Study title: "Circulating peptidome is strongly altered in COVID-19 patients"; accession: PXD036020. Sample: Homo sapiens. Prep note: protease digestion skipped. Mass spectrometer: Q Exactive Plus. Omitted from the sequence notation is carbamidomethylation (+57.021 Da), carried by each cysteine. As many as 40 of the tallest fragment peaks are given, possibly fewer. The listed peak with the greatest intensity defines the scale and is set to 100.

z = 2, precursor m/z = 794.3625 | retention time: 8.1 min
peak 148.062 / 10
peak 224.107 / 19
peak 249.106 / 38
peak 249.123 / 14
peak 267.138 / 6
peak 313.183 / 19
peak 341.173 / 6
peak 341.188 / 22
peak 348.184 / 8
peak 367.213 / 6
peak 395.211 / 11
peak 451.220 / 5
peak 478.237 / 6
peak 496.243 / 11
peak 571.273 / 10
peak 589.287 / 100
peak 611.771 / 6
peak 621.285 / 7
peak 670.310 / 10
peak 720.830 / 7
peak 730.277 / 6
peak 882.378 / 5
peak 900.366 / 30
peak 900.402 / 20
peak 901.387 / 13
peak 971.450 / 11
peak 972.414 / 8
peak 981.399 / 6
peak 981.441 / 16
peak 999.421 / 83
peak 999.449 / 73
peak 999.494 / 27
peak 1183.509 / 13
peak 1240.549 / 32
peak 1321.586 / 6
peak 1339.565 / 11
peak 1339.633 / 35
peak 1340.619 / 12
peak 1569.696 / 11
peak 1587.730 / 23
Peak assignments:
mz,ion
148.062,y(1)
249.106,y(2)
589.287,y(6)
395.211,b(4)
496.243,b(5)
900.366,b(9)
999.449,b(10)
1183.509,b(12)
1240.549,b(13)
1339.633,b(14)
670.310,b(14)++
720.830,b(15)++
571.273,y(6)-H2O
478.237,b(5)-H2O
981.441,b(10)-H2O
611.771,b(13)-H2O++
1321.586,b(14)-H2O
971.450,a(10)
Suggested sequence: VASHTSDSDVPSGVTE - very high
Calculated monoisotopic mass: 1586.7060 Da
Precursor error: +2.8 ppm
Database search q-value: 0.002
Precursor neutral mass: 1586.710 Da